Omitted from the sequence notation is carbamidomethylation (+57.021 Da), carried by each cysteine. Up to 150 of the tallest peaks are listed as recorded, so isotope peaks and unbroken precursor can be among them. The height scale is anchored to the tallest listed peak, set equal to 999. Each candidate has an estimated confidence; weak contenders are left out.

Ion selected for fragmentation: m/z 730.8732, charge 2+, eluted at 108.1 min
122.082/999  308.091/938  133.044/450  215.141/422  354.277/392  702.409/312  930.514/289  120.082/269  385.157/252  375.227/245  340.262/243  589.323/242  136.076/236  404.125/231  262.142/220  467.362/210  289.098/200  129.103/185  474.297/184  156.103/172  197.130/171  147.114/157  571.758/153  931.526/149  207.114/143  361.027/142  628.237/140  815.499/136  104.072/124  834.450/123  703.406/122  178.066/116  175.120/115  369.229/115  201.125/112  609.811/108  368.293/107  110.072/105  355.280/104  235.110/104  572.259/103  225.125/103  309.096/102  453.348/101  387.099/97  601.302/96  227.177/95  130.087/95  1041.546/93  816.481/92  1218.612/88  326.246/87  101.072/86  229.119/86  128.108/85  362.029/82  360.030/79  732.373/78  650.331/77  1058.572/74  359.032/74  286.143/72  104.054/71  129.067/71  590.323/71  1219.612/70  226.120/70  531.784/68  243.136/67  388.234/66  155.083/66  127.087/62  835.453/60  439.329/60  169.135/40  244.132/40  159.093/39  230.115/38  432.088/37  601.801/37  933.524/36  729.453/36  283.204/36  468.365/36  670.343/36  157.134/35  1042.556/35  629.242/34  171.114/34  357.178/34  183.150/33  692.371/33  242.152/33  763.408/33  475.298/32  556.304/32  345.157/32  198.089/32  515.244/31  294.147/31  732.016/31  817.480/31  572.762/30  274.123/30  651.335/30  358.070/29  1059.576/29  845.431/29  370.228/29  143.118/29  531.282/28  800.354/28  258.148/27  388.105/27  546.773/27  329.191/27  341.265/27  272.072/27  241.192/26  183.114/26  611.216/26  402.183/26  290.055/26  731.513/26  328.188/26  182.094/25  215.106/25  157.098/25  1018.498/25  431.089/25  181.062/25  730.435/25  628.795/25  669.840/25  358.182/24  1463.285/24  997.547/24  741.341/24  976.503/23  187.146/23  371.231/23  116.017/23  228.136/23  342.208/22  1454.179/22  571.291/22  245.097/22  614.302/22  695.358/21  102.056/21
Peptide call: EICQDILDVLDK
Reliability: 0.99
Also possible: none found
Calculated monoisotopic mass: 1459.7228 Da
Share of listed intensity explained: 34%
Bonds covered: 10 of 11
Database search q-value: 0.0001
Protein: 14-3-3 protein epsilon (IscW_ISCW011376, B7Q5I4)
Position in protein: 95-106
Observed mass: 1459.732 Da
Order taken from the database: E1-I2
Matched peaks:
147.114	y1
262.142	y2
375.227	y3
474.297	y4
589.323	y5
702.409	y6
815.499	y7
930.514	y8
1058.572	y9
1218.612	y10
609.811	y10^2+
243.136	b2
129.103	y1-H2O
130.087	y1-NH3
244.132	y2-H2O
1041.546	y9-NH3
601.302	y10-NH3^2+
225.125	b2-H2O
385.157	b3-H2O
102.056	a1
215.141	a2
328.188	internal-LDV
357.178	internal-QDI
402.183	internal-ICQ
404.125	internal-CQD
101.072	Imm-Q
133.044	Imm-C(cam)
475.298	y4 iso1
590.323	y5 iso1
601.801	y10-NH3^2+ iso1
703.406	y6 iso1
931.526	y8 iso1
1042.556	y9-NH3 iso1
1059.576	y9 iso1
1219.612	y10 iso1

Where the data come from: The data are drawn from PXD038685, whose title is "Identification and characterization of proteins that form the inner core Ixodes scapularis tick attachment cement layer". The study covers Ixodes scapularis and Oryctolagus cuniculus. Peptides were produced with trypsin as the protease. Acquisition was done on Q Exactive HF.